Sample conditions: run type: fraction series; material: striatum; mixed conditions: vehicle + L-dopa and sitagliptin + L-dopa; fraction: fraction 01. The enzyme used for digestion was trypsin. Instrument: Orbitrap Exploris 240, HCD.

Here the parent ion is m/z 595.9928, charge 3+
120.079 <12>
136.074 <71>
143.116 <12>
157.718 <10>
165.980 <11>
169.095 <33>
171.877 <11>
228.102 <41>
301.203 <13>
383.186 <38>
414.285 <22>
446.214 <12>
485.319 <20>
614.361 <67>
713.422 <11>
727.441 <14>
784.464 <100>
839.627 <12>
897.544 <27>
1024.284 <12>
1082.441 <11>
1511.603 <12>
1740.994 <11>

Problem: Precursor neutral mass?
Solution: 1784.957 Da, i.e. (m/z − 1.00728) × 3.

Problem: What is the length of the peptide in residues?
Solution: Residues: 15.

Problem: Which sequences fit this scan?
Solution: (+229.16)-AIAELGIYPAVDPLD [0.99]

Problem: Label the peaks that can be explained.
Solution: b1 301.203; b2 414.285; b3 485.319; b4 614.361; b5 727.441; b6 784.464; b7 897.544; int(PA) 169.095; int(PAVD) 383.186; imm(Y) 136.074

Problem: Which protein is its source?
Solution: ATP synthase F(1) complex catalytic subunit beta, mitochondrial (Atp5f1b, P56480), residues 388 to 402.

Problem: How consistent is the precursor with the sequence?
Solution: With a calculated m/z of 595.9994, the error comes to -11.0 ppm.

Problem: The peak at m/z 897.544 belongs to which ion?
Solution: m/z 897.544 = b7; the first 7 residues (AIAELGI), charge 1+.